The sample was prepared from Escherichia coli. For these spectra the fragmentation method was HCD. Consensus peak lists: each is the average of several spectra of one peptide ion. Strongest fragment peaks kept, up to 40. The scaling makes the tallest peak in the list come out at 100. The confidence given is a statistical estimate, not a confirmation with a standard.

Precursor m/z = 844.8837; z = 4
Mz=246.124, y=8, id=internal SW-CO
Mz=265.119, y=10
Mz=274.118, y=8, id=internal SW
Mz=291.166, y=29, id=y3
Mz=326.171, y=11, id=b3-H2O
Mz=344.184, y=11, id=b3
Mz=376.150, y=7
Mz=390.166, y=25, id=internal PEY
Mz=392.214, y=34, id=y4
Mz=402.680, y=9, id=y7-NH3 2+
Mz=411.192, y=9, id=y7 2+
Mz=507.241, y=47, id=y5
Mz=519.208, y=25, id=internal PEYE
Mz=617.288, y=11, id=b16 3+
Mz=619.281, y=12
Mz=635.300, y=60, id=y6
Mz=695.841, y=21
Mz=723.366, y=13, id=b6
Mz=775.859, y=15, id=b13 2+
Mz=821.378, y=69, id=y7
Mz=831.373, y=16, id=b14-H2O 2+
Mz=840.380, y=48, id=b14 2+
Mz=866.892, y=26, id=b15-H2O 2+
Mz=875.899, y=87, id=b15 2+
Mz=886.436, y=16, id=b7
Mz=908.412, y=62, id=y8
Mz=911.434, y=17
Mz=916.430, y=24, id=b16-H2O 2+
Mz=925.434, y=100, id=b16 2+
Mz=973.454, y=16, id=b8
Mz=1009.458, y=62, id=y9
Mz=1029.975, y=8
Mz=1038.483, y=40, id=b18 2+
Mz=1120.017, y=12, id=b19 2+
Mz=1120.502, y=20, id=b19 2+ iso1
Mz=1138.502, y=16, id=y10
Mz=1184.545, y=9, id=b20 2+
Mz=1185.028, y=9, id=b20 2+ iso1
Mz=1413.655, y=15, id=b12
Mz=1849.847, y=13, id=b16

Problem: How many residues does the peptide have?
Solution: 29 residues.

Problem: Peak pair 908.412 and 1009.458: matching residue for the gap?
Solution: A residue mass of 101.048, that of threonine (T), matches the observed gap of 101.046.

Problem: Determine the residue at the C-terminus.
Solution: Lysine [K].

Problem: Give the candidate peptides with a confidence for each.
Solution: ETLLEHYSPDEVHEAVPEYETSWQDTSGK
Estimated probability: 0.99

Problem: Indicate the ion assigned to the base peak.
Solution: The ion observed at m/z 925.434 is b16 2+. It represents the first 16 residues (ETLLEHYSPDEVHEAV), charge 2+.

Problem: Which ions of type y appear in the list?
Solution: y3, y4, y5, y6, y7, y8, y9 and y10.

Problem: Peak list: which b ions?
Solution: b3, b6, b7, b8, b12, b13, b14, b15, b16, b18, b19 and b20.

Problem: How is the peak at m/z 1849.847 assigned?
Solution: Peak m/z 1849.847 -> b16: the first 16 residues (ETLLEHYSPDEVHEAV), charge 1+.